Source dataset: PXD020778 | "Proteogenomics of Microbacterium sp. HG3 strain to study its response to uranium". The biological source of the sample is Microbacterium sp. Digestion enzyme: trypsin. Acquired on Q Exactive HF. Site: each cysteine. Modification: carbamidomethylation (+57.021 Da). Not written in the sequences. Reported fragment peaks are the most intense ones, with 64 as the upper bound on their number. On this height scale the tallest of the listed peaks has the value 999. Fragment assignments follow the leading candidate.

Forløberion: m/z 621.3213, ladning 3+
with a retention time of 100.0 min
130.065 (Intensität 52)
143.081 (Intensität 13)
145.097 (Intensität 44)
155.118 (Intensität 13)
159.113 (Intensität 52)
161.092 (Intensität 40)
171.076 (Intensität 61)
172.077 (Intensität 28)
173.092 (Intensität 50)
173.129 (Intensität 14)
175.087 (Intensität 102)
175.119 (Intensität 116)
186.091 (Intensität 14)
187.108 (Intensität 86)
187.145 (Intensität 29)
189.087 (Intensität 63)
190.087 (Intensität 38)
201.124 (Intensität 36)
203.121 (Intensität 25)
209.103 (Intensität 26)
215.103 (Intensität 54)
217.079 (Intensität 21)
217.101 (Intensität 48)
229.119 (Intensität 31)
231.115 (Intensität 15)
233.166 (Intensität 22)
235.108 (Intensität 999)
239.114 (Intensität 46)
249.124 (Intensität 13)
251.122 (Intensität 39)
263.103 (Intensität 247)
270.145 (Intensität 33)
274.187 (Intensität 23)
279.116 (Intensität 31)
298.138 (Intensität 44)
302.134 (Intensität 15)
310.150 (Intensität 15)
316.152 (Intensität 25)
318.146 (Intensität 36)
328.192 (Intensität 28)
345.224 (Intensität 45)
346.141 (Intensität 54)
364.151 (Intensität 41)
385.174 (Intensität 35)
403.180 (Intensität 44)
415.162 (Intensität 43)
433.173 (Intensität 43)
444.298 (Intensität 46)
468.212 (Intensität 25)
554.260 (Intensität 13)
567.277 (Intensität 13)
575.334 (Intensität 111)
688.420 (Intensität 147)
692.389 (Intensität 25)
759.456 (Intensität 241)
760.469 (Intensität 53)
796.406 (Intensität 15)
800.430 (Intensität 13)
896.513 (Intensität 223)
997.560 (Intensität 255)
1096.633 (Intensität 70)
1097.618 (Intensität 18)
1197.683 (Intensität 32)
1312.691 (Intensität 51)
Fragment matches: internal SV-CO 159.113 | internal TS-CO 161.092 | internal TS-H2O 171.076 | internal TV-CO 173.129 | y1 175.119 | internal SV 187.108 | internal TS 189.087 | internal TV 201.124 | internal MV-CO 203.121 | internal HA 209.103 | internal VD 215.103 | internal MV 231.115 | a2 235.108 | internal TH 239.114 | internal FT 249.124 | b2 263.103 | y2 274.187 | internal VDT-H2O 298.138 | internal SVD 302.134 | internal THA 310.150 | internal VDT 316.152 | y3 345.224 | b3-H2O 346.141 | b3 364.151 | internal TSVD 403.180 | b4-H2O 433.173 | y4 444.298 | y5 575.334 | y6 688.420 | y7 759.456 | y15²⁺ 800.430 | y8 896.513 | y9 997.560 | y10 1096.633 | y11 1197.683 | y12 1312.691
Best match: DFTSVDTVTHALMVAVR, 99%
Mods: none | Molecular formula: C81H132N22O26S | Precursor mass error: +0.9 ppm | Share of listed intensity explained: 79% | Backbone bonds with an ion: 14 of 16 | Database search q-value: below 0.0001 | Observed mass: 1860.942 Da